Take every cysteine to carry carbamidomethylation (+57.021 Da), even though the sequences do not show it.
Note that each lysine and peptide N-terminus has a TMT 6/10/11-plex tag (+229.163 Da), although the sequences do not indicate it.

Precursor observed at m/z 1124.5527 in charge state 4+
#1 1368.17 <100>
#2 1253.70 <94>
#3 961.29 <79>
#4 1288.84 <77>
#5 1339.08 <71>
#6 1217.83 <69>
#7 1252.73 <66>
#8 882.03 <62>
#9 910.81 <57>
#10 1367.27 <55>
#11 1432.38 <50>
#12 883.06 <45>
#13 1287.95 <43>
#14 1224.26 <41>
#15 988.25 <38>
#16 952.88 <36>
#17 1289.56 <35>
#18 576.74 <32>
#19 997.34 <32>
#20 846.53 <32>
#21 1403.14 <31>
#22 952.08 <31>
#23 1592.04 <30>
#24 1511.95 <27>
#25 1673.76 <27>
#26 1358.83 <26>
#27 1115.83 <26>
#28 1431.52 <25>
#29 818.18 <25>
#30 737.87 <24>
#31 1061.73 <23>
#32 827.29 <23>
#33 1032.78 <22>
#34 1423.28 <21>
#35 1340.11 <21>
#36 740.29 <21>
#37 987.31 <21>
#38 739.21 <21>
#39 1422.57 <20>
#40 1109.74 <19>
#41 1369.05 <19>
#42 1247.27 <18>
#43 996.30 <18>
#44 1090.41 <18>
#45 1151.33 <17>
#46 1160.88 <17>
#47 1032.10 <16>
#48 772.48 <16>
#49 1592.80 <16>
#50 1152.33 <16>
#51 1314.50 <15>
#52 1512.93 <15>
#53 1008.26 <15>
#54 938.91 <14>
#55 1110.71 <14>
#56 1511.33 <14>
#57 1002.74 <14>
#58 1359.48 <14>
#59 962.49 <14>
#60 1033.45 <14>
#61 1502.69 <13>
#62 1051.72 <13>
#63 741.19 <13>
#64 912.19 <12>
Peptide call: IHFISPNIYCCGAGTAADTDMTTQLISSNLELHSLTTGR
How sure: probable, 90%
Mods: only the fixed ones
Calculated mass: 4494.1821 Da
Intensity explained: 36%
Species: Mus musculus
Identified fragments:
- 576.74: b8^2
- 737.87: b10^2
- 818.18: b11^2
- 846.53: b12^2
- 882.03: b13^2
- 910.81: b14^2
- 961.29: b15^2
- 1032.10: b17^2
- 1051.72: y19^2
- 1115.83: y31^3
- 1252.73: y23^2 or y35^3
- 1287.95: y24^2 or b33^3
- 1339.08: y25^2
- 1367.27: y26^2
- 1403.14: y27^2
- 1431.52: y28^2
- 1511.33: y29^2
- 1673.76: b12-H2O

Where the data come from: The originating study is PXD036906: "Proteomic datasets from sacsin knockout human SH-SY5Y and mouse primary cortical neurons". The sample was obtained from Mus musculus. The proteins underwent trypsin digestion. Frag. method: CID. Fragment m/z values are accurate only to about 0.5.